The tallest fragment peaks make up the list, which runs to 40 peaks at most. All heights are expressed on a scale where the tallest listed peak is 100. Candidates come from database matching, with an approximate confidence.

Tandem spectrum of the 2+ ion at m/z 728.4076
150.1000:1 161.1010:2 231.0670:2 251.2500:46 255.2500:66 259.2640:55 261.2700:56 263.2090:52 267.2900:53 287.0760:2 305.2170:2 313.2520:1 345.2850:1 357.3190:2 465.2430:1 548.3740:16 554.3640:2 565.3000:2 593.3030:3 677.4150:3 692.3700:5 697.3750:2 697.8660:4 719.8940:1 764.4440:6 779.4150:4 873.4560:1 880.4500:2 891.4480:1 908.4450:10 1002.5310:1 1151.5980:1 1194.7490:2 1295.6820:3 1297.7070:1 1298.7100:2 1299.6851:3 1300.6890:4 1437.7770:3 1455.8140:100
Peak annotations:
* 548.3740 = y2
* 677.4150 = y3
* 764.4440 = y4
* 465.2430 = b1
* 593.3030 = b2
* 692.3700 = b3
* 908.4450 = b5
* 565.3000 = a2
* 880.4500 = a5
* 719.8940 = precursor-NH3++
* 1455.8140 = precursor
Best match: [TMTpro]-C[Carbamidomethyl]QVSEPK[TMTpro]
Assignment confidence: 0.90
Formula: C50[13C]14H108N12[15N]4O19S
Monoisotopic mass: 1454.8048 Da
Explained intensity: 28%
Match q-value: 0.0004

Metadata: This sample is of Cricetulus griseus origin. Conditions of this sample: run type: fraction series; strain: CHO-K1 GS; material: cells; extract: tryptic peptides, high pH reversed-phase fraction; fraction: fraction 2. enzyme=trypsin. Measured on timsTOF Pro.